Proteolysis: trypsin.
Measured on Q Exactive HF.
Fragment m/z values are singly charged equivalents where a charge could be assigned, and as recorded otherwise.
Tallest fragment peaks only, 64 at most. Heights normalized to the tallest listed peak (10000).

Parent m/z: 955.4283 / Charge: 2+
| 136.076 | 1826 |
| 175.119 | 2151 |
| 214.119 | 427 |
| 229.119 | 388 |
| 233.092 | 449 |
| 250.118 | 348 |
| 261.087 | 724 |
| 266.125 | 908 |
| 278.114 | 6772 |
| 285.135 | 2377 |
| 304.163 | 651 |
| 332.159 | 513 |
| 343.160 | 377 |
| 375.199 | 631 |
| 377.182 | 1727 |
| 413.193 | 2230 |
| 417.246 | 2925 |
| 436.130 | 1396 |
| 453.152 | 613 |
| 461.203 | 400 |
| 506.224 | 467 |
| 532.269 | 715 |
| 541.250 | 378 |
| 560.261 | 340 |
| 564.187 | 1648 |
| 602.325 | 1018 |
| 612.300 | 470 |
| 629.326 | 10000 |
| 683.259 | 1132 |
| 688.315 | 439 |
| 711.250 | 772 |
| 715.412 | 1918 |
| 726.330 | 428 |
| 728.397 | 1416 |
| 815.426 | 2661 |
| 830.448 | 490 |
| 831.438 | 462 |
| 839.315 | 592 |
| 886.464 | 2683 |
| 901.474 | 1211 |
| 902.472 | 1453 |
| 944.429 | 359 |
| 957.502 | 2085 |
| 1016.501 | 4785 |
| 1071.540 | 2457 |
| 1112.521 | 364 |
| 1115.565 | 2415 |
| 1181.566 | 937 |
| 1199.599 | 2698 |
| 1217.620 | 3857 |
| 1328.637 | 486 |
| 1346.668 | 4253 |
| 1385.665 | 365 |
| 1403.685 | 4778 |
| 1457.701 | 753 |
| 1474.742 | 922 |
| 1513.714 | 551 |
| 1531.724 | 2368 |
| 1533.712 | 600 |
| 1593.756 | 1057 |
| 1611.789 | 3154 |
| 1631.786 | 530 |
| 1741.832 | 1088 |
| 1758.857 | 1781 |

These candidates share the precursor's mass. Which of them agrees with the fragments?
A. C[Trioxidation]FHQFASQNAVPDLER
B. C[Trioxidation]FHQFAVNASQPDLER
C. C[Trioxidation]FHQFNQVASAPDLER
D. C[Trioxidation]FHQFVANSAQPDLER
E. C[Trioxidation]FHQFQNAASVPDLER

E, which is C[Trioxidation]FHQFQNAASVPDLER.

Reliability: 90%
Peak identities:
- y1, 175.119
- int. DL, 229.119
- int. HQ, 266.125
- int. FH, 285.135
- y2, 304.163
- int. FHQ, 413.193
- y3, 417.246
- b3, 436.130
- y4, 532.269
- int. HQFQ, 541.250
- int. FHQF, 560.261
- b4, 564.187
- y5-NH3, 612.300
- y5, 629.326
- a5, 683.259
- b5, 711.250
- y6, 728.397
- y7, 815.426
- b6, 839.315
- y8, 886.464
- y9, 957.502
- y10, 1071.540
- y11, 1199.599
- y12, 1346.668
- y13-NH3, 1457.701
- y13, 1474.742
- y14, 1611.789
- y15-NH3, 1741.832
- y15, 1758.857